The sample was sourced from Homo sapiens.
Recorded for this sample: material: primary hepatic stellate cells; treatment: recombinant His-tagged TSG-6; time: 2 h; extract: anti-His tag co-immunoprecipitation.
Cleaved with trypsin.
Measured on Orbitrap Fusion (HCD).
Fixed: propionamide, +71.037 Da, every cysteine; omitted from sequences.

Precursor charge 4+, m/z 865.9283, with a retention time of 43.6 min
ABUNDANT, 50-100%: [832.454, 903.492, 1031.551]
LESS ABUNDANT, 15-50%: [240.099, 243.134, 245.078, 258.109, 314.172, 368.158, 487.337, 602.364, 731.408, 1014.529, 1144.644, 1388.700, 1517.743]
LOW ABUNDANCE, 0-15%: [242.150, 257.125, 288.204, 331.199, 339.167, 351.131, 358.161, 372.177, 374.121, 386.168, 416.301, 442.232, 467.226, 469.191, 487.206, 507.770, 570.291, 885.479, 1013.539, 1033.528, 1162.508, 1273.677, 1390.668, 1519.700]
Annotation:
288.204 y2 +LR
416.301 y3 +K
487.337 y4 +A
602.364 y5 +D
731.408 y6 +E
832.454 y7 +T
903.492 y8 +A
1031.551 y9 +Q
1144.644 y10 +L
1273.677 y11 +E
1388.700 y12 +D
1517.743 y13 +E
314.172 b3 +ALE
442.232 b4 +Q
570.291 b5 +Q
885.479 y8-H2O
1013.539 y9-H2O
1014.529 y9-NH3
507.770 y9-NH3++
240.099 int. EQ-H2O
242.150 int. QL
243.134 int. LE
245.078 int. ED
257.125 int. QQ
258.109 int. EQ
358.161 int. VEE
368.158 int. EQQ-H2O
372.177 int. LEE
374.121 int. EDE
386.168 int. EQQ
487.206 int. ELED
Proposed sequence: ALEQQVEEM[Oxidation]RTQLEELEDELQATEDAKLR
Estimated confidence: 0.99
Modified residues: oxidation on M9; Chemical formula: C143H238N40O57S; Error: +4.8 ppm; Matched intensity: 90%; Backbone bonds with an ion: 15 of 28; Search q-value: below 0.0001; From protein: Myosin-10 (MYH10, P35580); Protein positions: 1536-1564; Taxon: Homo sapiens